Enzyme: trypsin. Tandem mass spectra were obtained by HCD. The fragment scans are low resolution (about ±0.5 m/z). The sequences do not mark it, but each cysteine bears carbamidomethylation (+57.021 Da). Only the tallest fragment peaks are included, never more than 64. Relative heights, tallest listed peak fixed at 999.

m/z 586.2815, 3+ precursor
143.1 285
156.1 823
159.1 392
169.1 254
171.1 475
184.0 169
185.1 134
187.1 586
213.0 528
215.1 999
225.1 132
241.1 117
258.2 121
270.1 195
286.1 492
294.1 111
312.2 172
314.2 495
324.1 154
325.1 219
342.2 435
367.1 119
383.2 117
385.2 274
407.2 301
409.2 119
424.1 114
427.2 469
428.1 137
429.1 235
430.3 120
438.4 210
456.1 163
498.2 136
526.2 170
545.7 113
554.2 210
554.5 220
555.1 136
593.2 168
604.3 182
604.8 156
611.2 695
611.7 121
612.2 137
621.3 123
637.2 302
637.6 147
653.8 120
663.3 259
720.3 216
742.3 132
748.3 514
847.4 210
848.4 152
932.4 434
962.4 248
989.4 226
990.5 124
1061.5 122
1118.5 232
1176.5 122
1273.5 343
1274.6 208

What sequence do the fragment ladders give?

A precursor at m/z 586.2815 with charge 3+ means a neutral mass of 1755.823 Da.

Reading from the C-terminal end, the y series starts at water plus a proton (19.018):
y1 156.1: +137.1 = H
y2 342.2: +186.1 = W
y4 554.2: +212.0 = maybe D + P, or L/I + V; order not shown
y5 611.2: +57.0 = G
y6 748.3: +137.1 = H
y7 847.4: +99.1 = V
y8 962.4: +115.0 = D
y9 1061.5: +99.1 = V
y10 1176.5: +115.0 = D
y11 1273.5: +97.0 = P
Step from the final y ion to the whole peptide (MH+): 483.3 = unidentified residues

We read the b series from the N-terminus, starting from a proton (1.007):
b2 215.1: +214.1 = maybe D + V, or L/I + T; order not shown
b3 314.2: +99.1 = V
b4 385.2: +71.0 = A

Joining the ladders at b 385.2 and y 1273.5: 99.1 = V

Together the steps give {214.1}VAVPDVDVHG{212.0}WH, with each open stretch written as its mass.

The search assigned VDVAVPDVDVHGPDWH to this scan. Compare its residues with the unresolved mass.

The gap of 214.1 is VD, calculated 214.095.
The gap of 212.0 is PD, calculated 212.080.
The peptide's calculated mass is 1755.822 Da.

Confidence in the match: very strong
What each peak is: 156.1 = y(1), 342.2 = y(2), 554.2 = y(4), 611.2 = y(5), 748.3 = y(6), 847.4 = y(7), 962.4 = y(8), 1061.5 = y(9), 1176.5 = y(10), 1273.5 = y(11), 637.2 = y(11)++, 215.1 = b(2), 314.2 = b(3), 385.2 = b(4), 324.1 = y(2)-H2O, 187.1 = a(2), 286.1 = a(3), 593.2 = y(5)-H2O or b(12)-H2O++, 159.1 = imm(W), 1274.6 = y(11) isotope